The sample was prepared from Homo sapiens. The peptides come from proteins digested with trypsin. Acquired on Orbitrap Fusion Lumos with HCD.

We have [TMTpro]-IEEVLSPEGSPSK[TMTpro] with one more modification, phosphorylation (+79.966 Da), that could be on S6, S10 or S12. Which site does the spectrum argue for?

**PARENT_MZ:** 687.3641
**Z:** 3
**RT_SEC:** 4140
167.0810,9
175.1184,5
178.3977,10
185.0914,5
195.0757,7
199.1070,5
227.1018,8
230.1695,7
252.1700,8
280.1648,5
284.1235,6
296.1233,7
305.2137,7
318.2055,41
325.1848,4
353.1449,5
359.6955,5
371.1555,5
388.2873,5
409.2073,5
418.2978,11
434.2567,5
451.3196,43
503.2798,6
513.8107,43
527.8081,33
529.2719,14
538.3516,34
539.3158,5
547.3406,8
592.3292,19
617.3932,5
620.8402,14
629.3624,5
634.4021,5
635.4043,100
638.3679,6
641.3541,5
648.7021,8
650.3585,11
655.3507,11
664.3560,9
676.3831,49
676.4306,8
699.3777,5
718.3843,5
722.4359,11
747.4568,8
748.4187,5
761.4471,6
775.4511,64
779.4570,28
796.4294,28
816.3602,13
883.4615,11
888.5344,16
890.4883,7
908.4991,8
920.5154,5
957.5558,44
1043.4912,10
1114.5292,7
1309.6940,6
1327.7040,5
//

Localized to S6: [TMTpro]-IEEVLS[Phospho]PEGSPSK[TMTpro]. y4 at 722.4359, y5 at 779.4570 and y6 at 908.4991 can be explained by S6 but not by S10. A fit to y3 2+ at 318.2055, y2 at 538.3516 and y3 at 635.4043 is obtained with S6 and not with S12.

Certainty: 99%
Fragment matches: 451.3196 (y1), 538.3516 (y2), 635.4043 (y3), 318.2055 (y3 2+), 722.4359 (y4), 779.4570 (y5), 908.4991 (y6), 503.2798 (y7 2+), 418.2978 (b1), 547.3406 (b2), 676.3831 (b3), 775.4511 (b4), 888.5344 (b5), 617.3932 (y3-H2O), 761.4471 (y5-H2O), 890.4883 (y6-H2O), 957.5558 (b6-H3PO4), 1327.7040 (b10-H3PO4), 747.4568 (a4), 167.0810 (internal SP-H2O), 185.0914 (internal SP), 199.1070 (internal PE-CO), 227.1018 (internal PE), 284.1235 (internal PEG), 371.1555 (internal PEGS), 305.2137 (tag ion)